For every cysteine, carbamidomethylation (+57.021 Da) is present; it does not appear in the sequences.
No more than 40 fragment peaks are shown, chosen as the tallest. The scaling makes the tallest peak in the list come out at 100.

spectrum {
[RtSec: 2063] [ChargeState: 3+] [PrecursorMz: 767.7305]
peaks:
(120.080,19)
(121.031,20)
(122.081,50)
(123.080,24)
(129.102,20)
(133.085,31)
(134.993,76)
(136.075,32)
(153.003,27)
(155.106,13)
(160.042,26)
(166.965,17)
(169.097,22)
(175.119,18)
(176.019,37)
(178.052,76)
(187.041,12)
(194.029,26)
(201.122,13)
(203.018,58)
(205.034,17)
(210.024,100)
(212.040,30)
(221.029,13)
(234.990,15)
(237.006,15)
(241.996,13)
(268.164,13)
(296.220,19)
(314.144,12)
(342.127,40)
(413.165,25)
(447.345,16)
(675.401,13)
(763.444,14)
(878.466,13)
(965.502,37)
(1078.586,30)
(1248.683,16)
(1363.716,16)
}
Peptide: [Acetyl]-SDPAVNAQLDGIISDFEALKR
How sure: strong
Precursor error: +2.1 ppm | Backbone bonds with an ion: 9 of 20 | Protein match: Isoform 3 of Septin-9 (Septin9, Q80UG5-3) | Position in protein: 2-22 | Species: Mus musculus | Observed mass: 2300.170 Da
Peak identities: 120.080 is imm(F); 175.119 is y1; 268.164 is int(PAV); 314.144 is int(NAQ); 342.127 is b3; 413.165 is b4; 763.444 is y6; 878.466 is y7; 965.502 is y8; 1078.586 is y9; 1248.683 is y11; 1363.716 is y12

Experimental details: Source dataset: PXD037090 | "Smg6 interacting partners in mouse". The sample originates from Mus musculus. Experimental condition: material: testis lysate; treatment: control immunoprecipitation with rabbit IgG. The protease here was trypsin. Instrument = LTQ Orbitrap Elite; fragmentation = HCD.